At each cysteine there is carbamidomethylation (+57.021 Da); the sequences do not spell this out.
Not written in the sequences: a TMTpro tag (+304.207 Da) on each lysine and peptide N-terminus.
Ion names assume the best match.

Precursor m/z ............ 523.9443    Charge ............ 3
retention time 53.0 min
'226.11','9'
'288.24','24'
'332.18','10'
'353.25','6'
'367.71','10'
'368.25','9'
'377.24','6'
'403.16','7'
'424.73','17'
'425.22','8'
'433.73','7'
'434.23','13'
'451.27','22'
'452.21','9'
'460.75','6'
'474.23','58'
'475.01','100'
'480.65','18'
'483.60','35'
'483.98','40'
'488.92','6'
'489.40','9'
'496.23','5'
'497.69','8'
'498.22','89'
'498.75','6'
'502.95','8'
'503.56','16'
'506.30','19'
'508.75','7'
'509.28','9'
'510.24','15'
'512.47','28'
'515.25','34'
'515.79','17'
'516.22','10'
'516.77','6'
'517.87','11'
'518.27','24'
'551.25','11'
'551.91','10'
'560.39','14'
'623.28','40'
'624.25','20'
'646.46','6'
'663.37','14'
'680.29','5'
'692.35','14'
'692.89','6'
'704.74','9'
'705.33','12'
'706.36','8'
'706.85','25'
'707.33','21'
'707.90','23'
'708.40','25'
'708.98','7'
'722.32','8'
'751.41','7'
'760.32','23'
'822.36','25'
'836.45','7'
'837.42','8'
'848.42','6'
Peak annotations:
451.27	y3
623.28	y5
722.32	y6
836.45	y7
663.37	b3
848.42	b5
424.73	b5++
474.23	b6++
560.39	b8++
434.23	y3-NH3
506.30	a2
518.27	p-H2O+++
624.25	y5 iso1
Match: TQEANVTAFER
How sure: 0.99
Modified residues: only the fixed ones; Elemental formula: C61[13C]7H109N17[15N]2O23; Theoretical neutral mass: 1568.8119 Da; Precursor error: -0.5 ppm; Share of listed intensity explained: 24%; Protein match: Lactate 2-monooxygenase (KY5_0994, A0A291Q327); Location: 59-69; Taxon: Streptomyces formicae; Precursor neutral mass: 1568.811 Da; Residues the ladder does not order: T1-E3, T7-A8, F9-R11

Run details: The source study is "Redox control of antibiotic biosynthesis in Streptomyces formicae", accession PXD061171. The sample under study is from Streptomyces formicae. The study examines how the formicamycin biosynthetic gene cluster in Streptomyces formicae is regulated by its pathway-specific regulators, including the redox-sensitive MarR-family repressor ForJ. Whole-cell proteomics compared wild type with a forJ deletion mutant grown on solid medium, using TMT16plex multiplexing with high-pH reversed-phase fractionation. Experimental condition: material: whole-cell biomass; medium: SFM agar; time: 5 days growth. The digesting enzyme was trypsin. Precursors were fragmented using CID; instrument: Orbitrap Eclipse. Fragment m/z values are accurate only to about 0.5.